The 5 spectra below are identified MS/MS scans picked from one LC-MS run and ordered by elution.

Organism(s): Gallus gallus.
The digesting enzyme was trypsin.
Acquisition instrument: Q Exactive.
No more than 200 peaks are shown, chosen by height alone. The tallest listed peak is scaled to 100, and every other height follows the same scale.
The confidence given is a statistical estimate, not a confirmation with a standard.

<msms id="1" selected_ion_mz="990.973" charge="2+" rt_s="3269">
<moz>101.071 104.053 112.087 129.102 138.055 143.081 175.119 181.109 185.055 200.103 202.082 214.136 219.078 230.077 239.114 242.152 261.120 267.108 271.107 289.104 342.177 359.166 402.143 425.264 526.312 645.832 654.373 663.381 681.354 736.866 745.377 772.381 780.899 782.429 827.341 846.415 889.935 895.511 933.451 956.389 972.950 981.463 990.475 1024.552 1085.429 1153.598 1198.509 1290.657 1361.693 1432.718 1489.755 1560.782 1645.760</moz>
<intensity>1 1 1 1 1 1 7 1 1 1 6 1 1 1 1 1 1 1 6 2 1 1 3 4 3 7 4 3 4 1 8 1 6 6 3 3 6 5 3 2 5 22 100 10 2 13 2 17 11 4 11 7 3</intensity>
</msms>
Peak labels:
m/z 101.07: immonium Q
m/z 104.05: immonium M
m/z 112.09: immonium R-NH3
m/z 143.08: int(AA)
m/z 175.12: y1
m/z 185.06: b2-NH3
m/z 200.10: int(AGA)
m/z 202.08: b2
m/z 219.08: int(SM)
m/z 239.11: int(TH)
m/z 242.15: int(LQ)
m/z 261.12: a3
m/z 267.11: int(HE)
m/z 271.11: b3-H2O
m/z 402.14: b4-H2O
m/z 425.26: y3
m/z 526.31: y4
m/z 645.83: y10++
m/z 654.37: y5
m/z 681.35: y11++
m/z 736.87: y13-NH3++
m/z 745.38: y13++
m/z 772.38: y14-NH3++
m/z 780.90: y14++
m/z 782.43: y6
m/z 827.34: b9
m/z 846.42: y15++
m/z 889.94: y16++
m/z 895.51: y7
m/z 933.45: y17++
m/z 956.39: b10
m/z 981.46: precursor-H2O++
m/z 990.48: precursor++
m/z 1024.55: y8
m/z 1085.43: b11
m/z 1153.60: y9
m/z 1198.51: b12
m/z 1290.66: y10
m/z 1361.69: y11
m/z 1432.72: y12
m/z 1489.76: y13
m/z 1560.78: y14
Rank 1: NSSMAGAAHEELQQTHIR at M+1
Assignment confidence: very strong, 99%

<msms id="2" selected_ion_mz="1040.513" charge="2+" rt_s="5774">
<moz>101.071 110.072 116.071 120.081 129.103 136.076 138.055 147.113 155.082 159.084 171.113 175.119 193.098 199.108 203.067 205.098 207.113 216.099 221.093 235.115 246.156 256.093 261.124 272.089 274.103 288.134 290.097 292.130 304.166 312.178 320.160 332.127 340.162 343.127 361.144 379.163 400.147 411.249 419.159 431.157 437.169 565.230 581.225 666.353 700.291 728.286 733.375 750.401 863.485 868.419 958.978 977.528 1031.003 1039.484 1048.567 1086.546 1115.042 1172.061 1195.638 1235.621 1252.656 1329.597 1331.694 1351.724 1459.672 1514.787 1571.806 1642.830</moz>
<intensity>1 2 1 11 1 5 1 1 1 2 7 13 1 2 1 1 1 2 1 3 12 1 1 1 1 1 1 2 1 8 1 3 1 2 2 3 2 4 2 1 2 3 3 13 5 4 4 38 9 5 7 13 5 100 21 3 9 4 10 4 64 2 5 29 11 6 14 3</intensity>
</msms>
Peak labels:
m/z 101.07: immonium Q
m/z 110.07: immonium H
m/z 120.08: immonium F
m/z 136.08: immonium Y
m/z 175.12: y1
m/z 193.10: int(GY-CO)
m/z 203.07: int(SD)
m/z 205.10: int(GF)
m/z 207.11: a2
m/z 216.10: int(SAG)
m/z 221.09: int(GY)
m/z 256.09: int(DSA-H2O)
m/z 272.09: int(SDS-H2O)
m/z 274.10: int(DSA)
m/z 290.10: int(SDS)
m/z 292.13: int(AGY)
m/z 304.17: int(VGF)
m/z 312.18: y2
m/z 320.16: int(GYV)
m/z 332.13: b3-H2O
m/z 340.16: int(PNQ)
m/z 379.16: int(SAGY)
m/z 411.25: y3
m/z 419.16: b4-H2O
m/z 437.17: b4
m/z 565.23: b6
m/z 700.29: a7
m/z 728.29: b7
m/z 733.38: y6-NH3
m/z 750.40: y6
m/z 863.49: y7
m/z 977.53: y8
m/z 1031.00: precursor-H2O++
m/z 1048.57: y9
m/z 1195.64: y10
m/z 1235.62: y11-NH3
m/z 1252.66: y11
m/z 1351.72: y12
m/z 1514.79: y13
m/z 1571.81: y14
Rank 1: FSDSAGYVGFANLPNQVHR at M+1
Assignment confidence: very strong, 99%

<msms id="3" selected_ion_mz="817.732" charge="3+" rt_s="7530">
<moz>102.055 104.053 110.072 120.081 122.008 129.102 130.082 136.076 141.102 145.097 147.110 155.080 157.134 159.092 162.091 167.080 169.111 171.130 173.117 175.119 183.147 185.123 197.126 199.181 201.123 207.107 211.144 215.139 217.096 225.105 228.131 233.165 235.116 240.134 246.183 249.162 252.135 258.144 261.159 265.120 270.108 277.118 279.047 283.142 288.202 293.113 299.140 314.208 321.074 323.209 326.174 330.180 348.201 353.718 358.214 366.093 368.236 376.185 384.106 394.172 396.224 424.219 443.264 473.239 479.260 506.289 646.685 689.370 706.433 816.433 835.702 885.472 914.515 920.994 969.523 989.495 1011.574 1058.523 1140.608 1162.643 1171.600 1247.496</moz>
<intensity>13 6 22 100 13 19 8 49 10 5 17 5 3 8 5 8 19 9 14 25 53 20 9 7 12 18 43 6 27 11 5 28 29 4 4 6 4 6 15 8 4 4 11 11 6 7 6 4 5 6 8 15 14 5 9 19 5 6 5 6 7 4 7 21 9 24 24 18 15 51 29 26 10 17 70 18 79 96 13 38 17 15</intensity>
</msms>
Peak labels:
m/z 102.06: immonium E
m/z 120.08: immonium F
m/z 175.12: y1
m/z 217.10: b2-H2O
m/z 228.13: int(GGL)
m/z 323.21: int(PPK)
m/z 366.09: b3-H2O
m/z 384.11: b3
m/z 396.22: int(PAGGL)
m/z 506.29: y10++
m/z 689.37: y7
m/z 885.47: y18++
m/z 914.52: y9
m/z 920.99: y19++
m/z 969.52: y20++
m/z 1011.57: y10
m/z 1140.61: y11
Rank 1: FSC[Methylthio]EPAGGLTSLTEPPKGPGFGVR at M+1
Assignment confidence: strong, 90%

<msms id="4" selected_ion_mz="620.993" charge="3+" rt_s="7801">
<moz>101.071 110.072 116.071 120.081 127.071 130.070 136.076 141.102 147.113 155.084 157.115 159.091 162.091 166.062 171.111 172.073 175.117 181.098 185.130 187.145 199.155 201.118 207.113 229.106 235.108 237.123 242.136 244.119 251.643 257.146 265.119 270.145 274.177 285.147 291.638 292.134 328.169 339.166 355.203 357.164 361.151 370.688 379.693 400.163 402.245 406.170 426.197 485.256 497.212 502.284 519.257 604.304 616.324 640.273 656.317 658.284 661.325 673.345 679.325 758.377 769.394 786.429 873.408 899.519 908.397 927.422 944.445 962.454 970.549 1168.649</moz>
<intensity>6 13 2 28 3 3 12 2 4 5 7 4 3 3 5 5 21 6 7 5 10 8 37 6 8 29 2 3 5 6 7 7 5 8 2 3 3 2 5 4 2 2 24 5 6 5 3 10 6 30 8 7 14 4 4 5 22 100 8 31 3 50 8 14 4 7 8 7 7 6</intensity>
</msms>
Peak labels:
m/z 120.08: immonium F
m/z 171.11: int(LG)
m/z 172.07: int(GN)
m/z 175.12: y1
m/z 185.13: int(AI)
m/z 207.11: a2
m/z 235.11: b2
m/z 251.64: y4++
m/z 270.15: int(PTA)
m/z 292.13: b3
m/z 328.17: int(PMV)
m/z 400.16: int(GNPM)
m/z 406.17: b4
m/z 485.26: y4-NH3
m/z 502.28: y4
m/z 519.26: b5
m/z 616.32: y5
m/z 656.32: y6-NH3
m/z 673.35: y6
m/z 769.39: y7-NH3
m/z 786.43: y7
m/z 873.41: b9-H2O
m/z 899.52: y8
m/z 944.45: b10-H2O
m/z 962.45: b10
m/z 970.55: y9
m/z 1168.65: y11
Rank 1: SFGNLSSPTAILGNPMVR
Assignment confidence: very strong, 99%

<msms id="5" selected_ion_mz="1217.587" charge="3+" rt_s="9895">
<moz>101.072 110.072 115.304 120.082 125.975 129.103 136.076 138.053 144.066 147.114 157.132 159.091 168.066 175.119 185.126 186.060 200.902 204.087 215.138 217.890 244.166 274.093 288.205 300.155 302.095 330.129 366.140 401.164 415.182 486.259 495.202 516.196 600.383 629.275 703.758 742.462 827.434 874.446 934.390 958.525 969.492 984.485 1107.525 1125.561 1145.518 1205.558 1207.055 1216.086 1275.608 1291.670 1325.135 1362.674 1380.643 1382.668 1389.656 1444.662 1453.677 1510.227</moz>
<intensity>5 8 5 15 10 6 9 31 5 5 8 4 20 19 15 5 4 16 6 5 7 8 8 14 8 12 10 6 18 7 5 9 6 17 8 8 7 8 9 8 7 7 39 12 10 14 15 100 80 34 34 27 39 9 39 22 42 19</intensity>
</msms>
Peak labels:
m/z 101.07: immonium Q
m/z 110.07: immonium H
m/z 157.13: a2
m/z 175.12: y1
m/z 185.13: b2
m/z 288.21: y2
m/z 300.16: b3
m/z 330.13: int(DDV)
m/z 401.16: int(ADDV)
m/z 415.18: b4
m/z 600.38: y5
m/z 629.28: b6
m/z 742.46: y7
m/z 958.53: y9
m/z 969.49: y19-NH3++
m/z 1107.53: y10
m/z 1125.56: y22++
m/z 1205.56: b24-H2O++
m/z 1275.61: y25++
m/z 1291.67: y12
m/z 1325.14: y26++
m/z 1362.67: y13
m/z 1380.64: b13-H2O
m/z 1444.66: b28-H2O++
m/z 1453.68: b28++
m/z 1510.23: y29++
Rank 1: LADDVDLEQVGNETHGHVGADLAALC[Methylthio]SEAALQAIR at M+3
Assignment confidence: strong, 90%